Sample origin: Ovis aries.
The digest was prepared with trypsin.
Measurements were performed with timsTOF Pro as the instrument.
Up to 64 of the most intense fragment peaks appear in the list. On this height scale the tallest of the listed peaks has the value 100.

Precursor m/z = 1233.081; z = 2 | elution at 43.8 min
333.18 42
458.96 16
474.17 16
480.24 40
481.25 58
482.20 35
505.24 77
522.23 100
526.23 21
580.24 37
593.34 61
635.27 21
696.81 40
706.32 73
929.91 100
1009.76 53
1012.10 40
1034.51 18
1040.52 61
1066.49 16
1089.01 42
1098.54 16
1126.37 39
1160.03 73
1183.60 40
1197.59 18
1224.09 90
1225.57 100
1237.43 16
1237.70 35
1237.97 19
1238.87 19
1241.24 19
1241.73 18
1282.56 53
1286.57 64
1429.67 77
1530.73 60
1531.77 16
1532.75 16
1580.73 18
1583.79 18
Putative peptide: AAEDYGVTKTDMFQTVDLFEGK - 0.90
PTMs: none
Elemental formula: C109H165N25O38S
Monoisotopic mass: 2464.1468 Da
Bonds covered: 8 of 21
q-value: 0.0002
Observed mass: 2464.147 Da
Explained peaks: {"333.18": "y3", "480.24": "y4", "593.34": "y5", "706.32": "b7", "1089.01": "y19-NH3²⁺", "1160.03": "b21²⁺", "1183.60": "y10", "1224.09": "precursor-H2O²⁺", "1282.56": "b12", "1429.67": "y12", "1530.73": "y13"}